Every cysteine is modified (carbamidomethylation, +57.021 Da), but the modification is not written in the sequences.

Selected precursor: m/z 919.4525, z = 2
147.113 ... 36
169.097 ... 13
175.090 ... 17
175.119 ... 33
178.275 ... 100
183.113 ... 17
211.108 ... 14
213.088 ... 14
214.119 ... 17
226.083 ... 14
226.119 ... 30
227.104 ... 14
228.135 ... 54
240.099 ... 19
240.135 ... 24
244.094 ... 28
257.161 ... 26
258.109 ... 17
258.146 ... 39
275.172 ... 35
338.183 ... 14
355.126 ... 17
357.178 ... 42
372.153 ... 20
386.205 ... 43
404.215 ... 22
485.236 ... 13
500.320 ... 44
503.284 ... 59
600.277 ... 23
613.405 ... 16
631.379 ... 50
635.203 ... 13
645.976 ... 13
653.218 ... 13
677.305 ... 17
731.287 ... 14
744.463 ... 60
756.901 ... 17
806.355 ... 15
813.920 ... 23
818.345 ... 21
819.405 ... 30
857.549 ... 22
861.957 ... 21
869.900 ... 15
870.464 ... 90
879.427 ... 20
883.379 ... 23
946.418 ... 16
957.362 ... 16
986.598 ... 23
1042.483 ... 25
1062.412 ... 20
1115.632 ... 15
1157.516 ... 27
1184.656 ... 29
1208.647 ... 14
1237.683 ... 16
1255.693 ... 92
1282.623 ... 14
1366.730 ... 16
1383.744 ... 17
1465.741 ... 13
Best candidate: LNEQAS(ph)EEILKVEQK
Assignment confidence: 99%
Modified residues: phosphorylation on S6 | Molecular formula: C75H129N20O31P | Theoretical neutral mass: 1836.8870 Da | Cleavages seen: 13 of 14 | Measured neutral mass: 1836.890 Da | Stretches of unproven order: L1-N2
Peak annotations:
147.113 ... 36 y1
169.097 ... 13 unassigned
175.090 ... 17 unassigned
175.119 ... 33 unassigned
178.275 ... 100 unassigned
183.113 ... 17 unassigned
211.108 ... 14 b2-NH3
213.088 ... 14 unassigned
214.119 ... 17 unassigned
226.083 ... 14 internal NE-H2O
226.119 ... 30 unassigned
227.104 ... 14 unassigned
228.135 ... 54 b2
240.099 ... 19 internal EQ-H2O
240.135 ... 24 unassigned
244.094 ... 28 internal NE
257.161 ... 26 y2-H2O
258.109 ... 17 internal EQ
258.146 ... 39 y2-NH3
275.172 ... 35 y2
338.183 ... 14 unassigned
355.126 ... 17 unassigned
357.178 ... 42 b3
372.153 ... 20 internal NEQ
386.205 ... 43 y3-H2O
404.215 ... 22 y3
485.236 ... 13 b4
500.320 ... 44 unassigned
503.284 ... 59 y4
600.277 ... 23 unassigned
613.405 ... 16 unassigned
631.379 ... 50 y5
635.203 ... 13 unassigned
645.976 ... 13 unassigned
653.218 ... 13 unassigned
677.305 ... 17 unassigned
731.287 ... 14 unassigned
744.463 ... 60 y6
756.901 ... 17 y13-H3PO4^2+
806.355 ... 15 unassigned
813.920 ... 23 y14-H3PO4^2+
818.345 ... 21 unassigned
819.405 ... 30 unassigned
857.549 ... 22 y7
861.957 ... 21 unassigned
869.900 ... 15 unassigned
870.464 ... 90 parent-H3PO4^2+
879.427 ... 20 unassigned
883.379 ... 23 b8-H3PO4
946.418 ... 16 unassigned
957.362 ... 16 unassigned
986.598 ... 23 y8
1042.483 ... 25 unassigned
1062.412 ... 20 unassigned
1115.632 ... 15 y9
1157.516 ... 27 unassigned
1184.656 ... 29 y10-H3PO4
1208.647 ... 14 unassigned
1237.683 ... 16 unassigned
1255.693 ... 92 y11-H3PO4
1282.623 ... 14 y10
1366.730 ... 16 unassigned
1383.744 ... 17 y12-H3PO4
1465.741 ... 13 unassigned

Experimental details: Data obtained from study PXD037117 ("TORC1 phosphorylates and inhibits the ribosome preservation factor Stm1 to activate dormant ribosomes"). The study's record names Saccharomyces cerevisiae and Homo sapiens. MS instrument: Orbitrap Fusion Lumos.